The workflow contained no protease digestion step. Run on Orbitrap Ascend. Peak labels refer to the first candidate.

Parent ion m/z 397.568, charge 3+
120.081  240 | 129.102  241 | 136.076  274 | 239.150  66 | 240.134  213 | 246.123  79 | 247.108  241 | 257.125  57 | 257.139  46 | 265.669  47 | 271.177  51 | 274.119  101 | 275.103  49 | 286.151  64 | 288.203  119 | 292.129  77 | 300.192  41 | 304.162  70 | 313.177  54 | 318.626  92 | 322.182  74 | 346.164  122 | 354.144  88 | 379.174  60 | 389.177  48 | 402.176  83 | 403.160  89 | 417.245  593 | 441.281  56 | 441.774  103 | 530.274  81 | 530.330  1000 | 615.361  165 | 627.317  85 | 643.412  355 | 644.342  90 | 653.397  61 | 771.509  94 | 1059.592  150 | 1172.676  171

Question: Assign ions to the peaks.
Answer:
| m/z | ion |
|---|---|
| 288.203 | y2 |
| 417.245 | y3 |
| 530.330 | y4 |
| 265.669 | y4^2 |
| 643.412 | y5 |
| 771.509 | y6 |
| 292.129 | b2 |
| 1059.592 | b8 |
| 271.177 | y2-17 |
| 441.281 | y7-18^2 |
| 441.774 | y7-17^2 |
| 274.119 | b2-18 |
| 275.103 | b2-17 |
| 402.176 | b3-18 |
| 403.160 | b3-17 |
| 530.274 | b4-18 |
| 644.342 | b5-17 |
| 322.182 | b5-18^2 |
| 286.151 | ER internal |
| 136.076 | imm Y |

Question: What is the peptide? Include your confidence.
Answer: QYQKILERL
P(correct): 99%

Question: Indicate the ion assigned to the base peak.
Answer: The ion y4 accounts for m/z 530.330: the last 4 residues (LERL), charge 1+.

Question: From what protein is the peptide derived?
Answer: TGF-beta-activated kinase 1 and MAP3K7-binding protein 1 (TAB1, Q15750), residues 147 to 155.

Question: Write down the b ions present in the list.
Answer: b2 and b8.

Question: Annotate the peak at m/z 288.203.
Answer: The annotation at m/z 288.203 is y2, which stands for the last 2 residues (RL), charge 1+.